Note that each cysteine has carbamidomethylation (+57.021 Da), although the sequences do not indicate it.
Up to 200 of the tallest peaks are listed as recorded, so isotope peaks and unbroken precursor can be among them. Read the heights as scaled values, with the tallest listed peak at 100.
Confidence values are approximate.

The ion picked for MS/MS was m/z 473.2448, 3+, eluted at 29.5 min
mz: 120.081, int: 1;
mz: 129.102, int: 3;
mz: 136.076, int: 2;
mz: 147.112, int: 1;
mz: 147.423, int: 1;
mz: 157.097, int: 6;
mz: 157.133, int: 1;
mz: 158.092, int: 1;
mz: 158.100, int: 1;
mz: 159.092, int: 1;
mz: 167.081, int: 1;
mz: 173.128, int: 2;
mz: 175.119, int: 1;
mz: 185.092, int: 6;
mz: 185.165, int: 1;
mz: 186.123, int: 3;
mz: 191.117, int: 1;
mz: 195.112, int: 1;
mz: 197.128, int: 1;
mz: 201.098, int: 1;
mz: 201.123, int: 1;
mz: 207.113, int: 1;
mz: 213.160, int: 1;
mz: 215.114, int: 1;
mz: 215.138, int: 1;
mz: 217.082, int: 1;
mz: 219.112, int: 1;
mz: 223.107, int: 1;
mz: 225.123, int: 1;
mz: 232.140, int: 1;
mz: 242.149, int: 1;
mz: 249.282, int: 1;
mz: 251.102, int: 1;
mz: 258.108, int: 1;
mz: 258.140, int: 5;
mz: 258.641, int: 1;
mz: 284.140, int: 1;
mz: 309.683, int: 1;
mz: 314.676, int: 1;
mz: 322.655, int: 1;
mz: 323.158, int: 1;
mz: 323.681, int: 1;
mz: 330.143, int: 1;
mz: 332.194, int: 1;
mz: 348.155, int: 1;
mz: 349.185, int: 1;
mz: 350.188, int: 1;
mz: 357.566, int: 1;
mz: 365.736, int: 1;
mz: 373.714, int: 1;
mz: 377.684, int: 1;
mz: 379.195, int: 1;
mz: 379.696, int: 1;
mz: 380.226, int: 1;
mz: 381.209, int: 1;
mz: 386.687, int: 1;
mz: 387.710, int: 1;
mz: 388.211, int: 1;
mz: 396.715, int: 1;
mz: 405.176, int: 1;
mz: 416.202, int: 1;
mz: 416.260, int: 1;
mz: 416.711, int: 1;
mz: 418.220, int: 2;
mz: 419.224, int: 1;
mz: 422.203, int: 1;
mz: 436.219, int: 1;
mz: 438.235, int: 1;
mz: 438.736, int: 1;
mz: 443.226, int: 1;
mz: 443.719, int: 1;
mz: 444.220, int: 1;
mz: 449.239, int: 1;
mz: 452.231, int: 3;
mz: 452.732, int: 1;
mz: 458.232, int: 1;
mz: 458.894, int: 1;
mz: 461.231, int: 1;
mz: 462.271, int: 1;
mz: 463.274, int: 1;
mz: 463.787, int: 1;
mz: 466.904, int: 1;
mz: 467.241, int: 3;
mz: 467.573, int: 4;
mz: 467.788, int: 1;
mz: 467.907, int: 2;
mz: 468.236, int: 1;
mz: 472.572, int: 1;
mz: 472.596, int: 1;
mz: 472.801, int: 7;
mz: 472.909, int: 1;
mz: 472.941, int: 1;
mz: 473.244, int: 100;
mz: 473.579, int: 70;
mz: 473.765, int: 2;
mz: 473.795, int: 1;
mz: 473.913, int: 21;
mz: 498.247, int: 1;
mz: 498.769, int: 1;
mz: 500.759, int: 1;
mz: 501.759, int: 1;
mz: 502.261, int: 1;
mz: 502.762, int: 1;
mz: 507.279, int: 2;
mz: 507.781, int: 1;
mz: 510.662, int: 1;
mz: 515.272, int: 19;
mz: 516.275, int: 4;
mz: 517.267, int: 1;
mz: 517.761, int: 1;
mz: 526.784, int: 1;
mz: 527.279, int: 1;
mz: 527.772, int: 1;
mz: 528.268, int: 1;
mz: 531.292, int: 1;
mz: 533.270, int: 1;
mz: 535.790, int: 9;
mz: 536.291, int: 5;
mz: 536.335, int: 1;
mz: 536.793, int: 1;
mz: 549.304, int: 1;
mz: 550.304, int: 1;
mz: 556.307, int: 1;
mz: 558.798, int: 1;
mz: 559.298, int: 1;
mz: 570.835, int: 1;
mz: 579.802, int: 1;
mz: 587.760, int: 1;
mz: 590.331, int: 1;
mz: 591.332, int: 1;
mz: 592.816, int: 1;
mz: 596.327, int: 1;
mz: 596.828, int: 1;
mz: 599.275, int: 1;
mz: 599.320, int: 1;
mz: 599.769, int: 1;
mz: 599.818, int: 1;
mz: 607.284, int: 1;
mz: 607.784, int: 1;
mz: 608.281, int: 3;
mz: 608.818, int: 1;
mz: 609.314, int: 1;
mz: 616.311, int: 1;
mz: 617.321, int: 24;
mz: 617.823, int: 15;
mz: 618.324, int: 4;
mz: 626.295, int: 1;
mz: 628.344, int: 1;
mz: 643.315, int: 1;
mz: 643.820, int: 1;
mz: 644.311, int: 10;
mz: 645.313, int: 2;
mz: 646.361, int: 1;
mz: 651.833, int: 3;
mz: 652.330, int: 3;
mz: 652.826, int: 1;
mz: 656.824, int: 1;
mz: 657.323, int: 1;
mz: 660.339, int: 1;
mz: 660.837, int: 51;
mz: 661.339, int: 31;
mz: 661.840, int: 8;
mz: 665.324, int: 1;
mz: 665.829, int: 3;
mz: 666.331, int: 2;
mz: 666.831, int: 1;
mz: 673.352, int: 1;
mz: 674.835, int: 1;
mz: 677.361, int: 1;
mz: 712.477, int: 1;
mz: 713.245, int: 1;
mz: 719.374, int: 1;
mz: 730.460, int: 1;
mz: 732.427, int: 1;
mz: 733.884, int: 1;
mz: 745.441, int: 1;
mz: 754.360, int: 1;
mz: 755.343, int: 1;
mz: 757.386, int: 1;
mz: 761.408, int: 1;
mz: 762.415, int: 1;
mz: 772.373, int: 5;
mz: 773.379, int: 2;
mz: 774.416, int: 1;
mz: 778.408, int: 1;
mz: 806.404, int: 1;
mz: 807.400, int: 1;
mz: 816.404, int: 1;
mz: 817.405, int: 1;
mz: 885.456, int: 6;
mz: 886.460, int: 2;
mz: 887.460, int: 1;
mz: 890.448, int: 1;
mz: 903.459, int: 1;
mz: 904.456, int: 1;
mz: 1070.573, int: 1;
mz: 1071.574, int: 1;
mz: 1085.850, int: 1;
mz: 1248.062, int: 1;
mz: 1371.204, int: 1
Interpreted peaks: 175.12 y1 +R | 232.14 y2 +G | 418.22 y3 +W | 515.27 y4 +P | 258.14 y4(2+) | 644.31 y5 +E | 772.37 y6 +Q | 386.69 y6(2+) | 885.46 y7 +L | 507.28 y8(2+) +K | 1070.57 y9 +G | 535.79 y9(2+) | 617.32 y10(2+) +Y | 660.84 y11(2+) +S | 185.09 b2 +PS | 348.16 b3 +Y | 405.18 b4 +G | 533.27 b5 +K | 646.36 b6 +L | 323.68 b6(2+) | 774.42 b7 +Q | 387.71 b7(2+) | 903.46 b8 +E | 452.23 b8(2+) | 500.76 b9(2+) +P | 158.09 y1-17 | 215.11 y2-17 | 201.10 y3-17(2+) | 498.25 y4-17 | 754.36 y6-18 | 755.34 y6-17 | 377.68 y6-18(2+) | 498.77 y8-17(2+) | 526.78 y9-18(2+) | 527.28 y9-17(2+) | 651.83 y11-18(2+) | 652.33 y11-17(2+) | 167.08 b2-18 | 330.14 b3-18 | 628.34 b6-18 | 314.68 b6-18(2+) | 757.39 b7-17 | 379.20 b7-17(2+) | 443.72 b8-17(2+) | 157.10 a2 | 467.24 parent-18(3+) | 467.57 parent-17(3+) | 473.24 parent(3+) | 186.12 internal GK | 223.11 internal SY-28 | 242.15 internal LQ | 251.10 internal SY | 258.11 internal QE | 284.14 internal PW | 349.19 internal YGK | 436.22 internal SYGK | 462.27 internal YGKL | 136.08 immonium Y | 159.09 immonium W | 158.10 a2 M+1 | 258.64 y4(2+) M+1 | 350.19 internal YGK M+1 | 379.70 b7-17(2+) M+1 | 388.21 b7(2+) M+1 | 419.22 y3 M+1 | 444.22 b8-17(2+) M+1 | 452.73 b8(2+) M+1 | 463.27 internal YGKL M+1 | 467.91 parent-17(3+) M+1 | 473.58 parent(3+) M+1 | 473.91 parent(3+) M+2 | 507.78 y8(2+) M+1 | 516.28 y4 M+1 | 536.29 y9(2+) M+1 | 536.79 y9(2+) M+2 | 617.82 y10(2+) M+1 | 618.32 y10(2+) M+2 | 645.31 y5 M+1 | 652.83 y11-17(2+) M+1 | 661.34 y11(2+) M+1 | 661.84 y11(2+) M+2 | 773.38 y6 M+1 | 886.46 y7 M+1 | 887.46 y7 M+2 | 904.46 b8 M+1 | 1071.57 y9 M+1
Peptide: PSYGKLQEPWGR
Chance of being right: 99%
Monoisotopic mass: 1416.7150 Da; Precursor neutral mass: 1416.713 Da; Order not shown by the fragments: none

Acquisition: Sample details: run type: standard. Fragmentation | HCD. Origin: chemical peptide synthesis.